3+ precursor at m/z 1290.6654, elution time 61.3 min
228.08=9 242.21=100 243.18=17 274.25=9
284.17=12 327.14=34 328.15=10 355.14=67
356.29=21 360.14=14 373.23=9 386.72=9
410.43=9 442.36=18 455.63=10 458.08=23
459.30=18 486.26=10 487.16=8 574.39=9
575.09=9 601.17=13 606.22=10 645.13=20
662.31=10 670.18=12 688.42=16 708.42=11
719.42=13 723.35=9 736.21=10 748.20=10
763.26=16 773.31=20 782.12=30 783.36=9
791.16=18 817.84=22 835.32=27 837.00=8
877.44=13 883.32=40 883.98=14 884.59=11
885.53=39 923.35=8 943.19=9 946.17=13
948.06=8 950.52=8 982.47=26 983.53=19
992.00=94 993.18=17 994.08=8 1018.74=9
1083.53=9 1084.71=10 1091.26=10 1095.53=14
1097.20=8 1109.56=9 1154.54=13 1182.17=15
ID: AAVIMDSFLSTATDRLPVPDTGSSVQDIVTHATNLAR, 99%
Molecular formula: C166H273N47O57S
Calculated monoisotopic mass: 3868.9629 Da
Precursor error: +3.0 ppm
Matched intensity: 45%
Backbone bonds with an ion: 13 of 36
Organism: Bacillus subtilis
Precursor neutral mass: 3868.974 Da
Order taken from the database: A1-V3, S7-F8, L9-P19, T21-S24, V25-D27, T30-H31, T33-R37
Ions assigned: 242.21 b3; 327.14 a4; 355.14 b4; 356.29 b4 M+1; 442.36 y8(2+); 486.26 b5; 574.39 y5; 601.17 b6; 645.13 y6; 670.18 b7-H2O or y12(2+); 688.42 b7 or y20-H2O(3+); 719.42 y13(2+); 835.32 b8; 883.32 y8; 885.53 y17(2+); 943.19 y18(2+); 982.47 y9; 983.53 y9 M+1; 1095.53 y10

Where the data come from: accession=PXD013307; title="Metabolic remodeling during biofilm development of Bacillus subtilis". Source organism: Bacillus subtilis subsp. subtilis NCIB 3610 = ATCC 6051 = DSM 10. Experimental condition: strain: NCIB 3610; material: pellicle biofilm cells; time: 32 h. The protease here was trypsin. Frag. method: HCD. Low-resolution MS/MS; allow 0.5 m/z on fragment masses.